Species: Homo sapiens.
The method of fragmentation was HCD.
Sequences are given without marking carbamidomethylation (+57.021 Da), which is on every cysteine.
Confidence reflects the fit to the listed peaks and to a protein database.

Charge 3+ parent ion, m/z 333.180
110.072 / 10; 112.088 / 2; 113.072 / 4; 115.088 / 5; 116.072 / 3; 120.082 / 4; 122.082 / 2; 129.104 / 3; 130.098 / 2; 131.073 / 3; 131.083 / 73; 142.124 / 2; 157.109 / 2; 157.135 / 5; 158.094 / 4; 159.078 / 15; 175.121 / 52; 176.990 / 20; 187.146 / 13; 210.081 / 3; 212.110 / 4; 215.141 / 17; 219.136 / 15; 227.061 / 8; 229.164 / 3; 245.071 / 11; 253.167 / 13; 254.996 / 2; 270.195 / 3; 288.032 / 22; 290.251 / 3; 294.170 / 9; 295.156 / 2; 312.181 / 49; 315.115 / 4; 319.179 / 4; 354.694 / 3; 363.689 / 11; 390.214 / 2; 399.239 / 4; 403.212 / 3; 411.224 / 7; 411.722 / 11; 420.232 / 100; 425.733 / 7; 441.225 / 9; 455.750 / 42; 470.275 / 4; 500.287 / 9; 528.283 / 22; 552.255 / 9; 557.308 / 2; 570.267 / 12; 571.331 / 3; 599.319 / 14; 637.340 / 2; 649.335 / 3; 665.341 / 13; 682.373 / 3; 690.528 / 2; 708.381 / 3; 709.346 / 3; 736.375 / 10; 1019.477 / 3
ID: SALREEHR - 99%
Calculated mass: 996.5101 Da
Backbone bonds with an ion: 7 of 7
Source protein: Hepatocyte growth factor-regulated tyrosine kinase substrate (HGS, O14964)
Order not shown by the fragments: none
Identified fragments: 420.23 -> y6++; 131.08 -> a2; 175.12 -> y1; 312.18 -> y2; 455.75 -> y7++; 528.28 -> LREE internal; 159.08 -> b2; 570.27 -> y4; 411.72 -> y6-NH3++; 363.69 -> y5++; 110.07 -> H immonium; 294.17 -> y2-H2O; 552.26 -> y4-H2O; 441.23 -> y3; 411.22 -> y6-H2O++; 399.24 -> LRE internal; 212.11 -> y3-H2O++; 470.28 -> ALRE internal; 158.09 -> y1-NH3; 709.35 -> y5-NH3; 270.20 -> LR internal; 157.11 -> y1-H2O; 112.09 -> R-NH3 immonium; 557.31 -> b5; 295.16 -> y2-NH3